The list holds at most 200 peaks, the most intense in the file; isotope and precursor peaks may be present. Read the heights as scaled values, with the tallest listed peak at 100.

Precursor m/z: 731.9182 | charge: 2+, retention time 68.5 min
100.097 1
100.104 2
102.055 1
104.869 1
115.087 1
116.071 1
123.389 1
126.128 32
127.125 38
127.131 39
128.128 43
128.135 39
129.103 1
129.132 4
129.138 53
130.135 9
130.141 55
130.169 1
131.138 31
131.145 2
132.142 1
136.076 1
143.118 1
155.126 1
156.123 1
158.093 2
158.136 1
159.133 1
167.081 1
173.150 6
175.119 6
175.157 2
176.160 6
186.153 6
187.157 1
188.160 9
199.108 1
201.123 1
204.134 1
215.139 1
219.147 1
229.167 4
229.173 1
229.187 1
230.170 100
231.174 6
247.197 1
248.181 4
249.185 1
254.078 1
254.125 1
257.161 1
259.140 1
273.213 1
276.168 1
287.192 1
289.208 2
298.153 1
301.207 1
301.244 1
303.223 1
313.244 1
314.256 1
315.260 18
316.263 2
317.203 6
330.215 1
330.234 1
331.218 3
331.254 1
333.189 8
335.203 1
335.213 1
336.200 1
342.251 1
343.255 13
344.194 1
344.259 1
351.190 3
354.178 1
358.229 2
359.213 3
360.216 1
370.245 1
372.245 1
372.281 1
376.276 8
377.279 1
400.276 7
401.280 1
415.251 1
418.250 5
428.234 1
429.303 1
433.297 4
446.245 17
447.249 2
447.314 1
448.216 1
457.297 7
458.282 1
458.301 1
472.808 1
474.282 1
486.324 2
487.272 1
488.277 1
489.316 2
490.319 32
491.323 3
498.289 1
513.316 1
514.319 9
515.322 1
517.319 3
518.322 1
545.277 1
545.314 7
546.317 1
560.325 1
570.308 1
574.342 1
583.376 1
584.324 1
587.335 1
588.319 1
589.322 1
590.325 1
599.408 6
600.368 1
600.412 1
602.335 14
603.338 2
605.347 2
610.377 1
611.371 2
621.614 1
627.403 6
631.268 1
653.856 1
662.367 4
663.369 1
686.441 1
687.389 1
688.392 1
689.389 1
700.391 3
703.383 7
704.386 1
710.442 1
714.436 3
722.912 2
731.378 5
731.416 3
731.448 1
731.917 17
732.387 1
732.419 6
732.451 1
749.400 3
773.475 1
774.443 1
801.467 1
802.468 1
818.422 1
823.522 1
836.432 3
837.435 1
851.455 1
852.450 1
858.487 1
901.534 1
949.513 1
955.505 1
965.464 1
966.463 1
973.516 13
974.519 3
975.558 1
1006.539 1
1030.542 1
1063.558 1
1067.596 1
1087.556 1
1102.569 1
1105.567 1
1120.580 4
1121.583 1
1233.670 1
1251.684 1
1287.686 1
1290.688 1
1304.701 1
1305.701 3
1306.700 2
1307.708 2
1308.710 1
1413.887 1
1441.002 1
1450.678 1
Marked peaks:
y1 +K(+229.16) 376.276
y2 +G 433.297
y3 +G 490.319
y4 +D 605.347
y5 +G 662.367
y6 +S 749.400
y7 +S 836.432
y8 +L 949.513
y9 +G 1006.539
y10 +G 1063.558
y11 +G 1120.580
b1 +(+229.16)-I 343.255
b2 +G 400.276
b3 +G 457.297
b4 +G 514.319
b5 +L 627.403
b6 +S 714.436
b7 +S 801.467
b8 +G 858.487
b9 +D 973.516
b10 +G 1030.542
b11 +G 1087.556
y4-H2O 587.335
y4-NH3 588.319
y7-H2O 818.422
y11-H2O 1102.569
b9-H2O 955.505
a1 315.260
a2 372.281
a3 429.303
a4 486.324
a5 599.408
a6 686.441
a7 773.475
p-H2O++ 722.912
p++ 731.917
intact tag 230.170
reporter ion 126.128
reporter ion 127.125
reporter ion 127.131
reporter ion 128.128
reporter ion 128.135
reporter ion 129.132
reporter ion 129.138
reporter ion 130.135
reporter ion 130.141
reporter ion 131.138
reporter ion 131.145
reporter ion isotope 132.142
intact tag isotope 231.174
a1 isotope 316.263
b1 isotope 344.259
y1 isotope 377.279
b2 isotope 401.280
b3 isotope 458.301
y3 isotope 491.323
b4 isotope 515.322
y4-NH3 isotope 589.322
y4-NH3 2nd isotope 590.325
a5 isotope 600.412
y5 isotope 663.369
p++ isotope 732.419
b7 isotope 802.468
y7 isotope 837.435
b9 isotope 974.519
y11 isotope 1121.583
Leading candidate: (+229.16)-IGGGLSSGDGGK(+229.16)
How sure: 99%
Lower-ranked matches: none close
Elemental formula: C56[13C]8H109N15[15N]2O21; Calculated monoisotopic mass: 1461.8193 Da; Error: +1.7 ppm; Share of listed intensity explained: 75%; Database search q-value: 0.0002; Precursor neutral mass: 1461.822 Da

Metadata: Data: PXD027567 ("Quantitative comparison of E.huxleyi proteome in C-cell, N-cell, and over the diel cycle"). The material is from Emiliania huxleyi. Peptides were generated by digestion with trypsin. Instrument: Q Exactive HF; fragmentation: HCD.